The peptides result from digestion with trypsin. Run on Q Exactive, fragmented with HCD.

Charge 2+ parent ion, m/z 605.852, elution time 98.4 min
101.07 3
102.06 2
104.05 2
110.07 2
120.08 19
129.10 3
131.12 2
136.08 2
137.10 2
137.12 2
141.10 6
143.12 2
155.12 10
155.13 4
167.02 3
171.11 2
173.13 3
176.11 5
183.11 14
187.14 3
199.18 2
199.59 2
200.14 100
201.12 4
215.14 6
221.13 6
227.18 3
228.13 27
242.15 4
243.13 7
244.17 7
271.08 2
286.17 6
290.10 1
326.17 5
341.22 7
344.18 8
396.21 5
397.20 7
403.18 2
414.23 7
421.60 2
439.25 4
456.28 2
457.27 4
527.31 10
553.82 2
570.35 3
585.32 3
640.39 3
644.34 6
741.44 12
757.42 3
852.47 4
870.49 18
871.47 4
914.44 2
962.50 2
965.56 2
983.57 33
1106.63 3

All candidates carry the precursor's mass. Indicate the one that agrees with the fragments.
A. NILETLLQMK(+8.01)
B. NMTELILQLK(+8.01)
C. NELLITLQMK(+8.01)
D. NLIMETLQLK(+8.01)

A, namely NILETLLQMK(+8.01).

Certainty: 99%
Interpreted peaks:
a2: 200.14
y8: 983.57
b2: 228.13
y7: 870.49
y6: 741.44
y4: 527.31
y3: 414.23
y3-NH3: 397.20
int LE: 243.13
b3: 341.22
int TL: 215.14
y2: 286.17
y3-H2O: 396.21
int ILET: 457.27
y1: 155.13
int LQ: 242.15
y7-H2O: 852.47
y5: 640.39
int TL-CO: 187.14
Imm-Q: 101.07
int IL: 227.18
int IL-CO: 199.18
Imm-M: 104.05
y1-H2O: 137.12
y8-H2O: 965.56
int TLLQ: 456.28
Imm-E: 102.06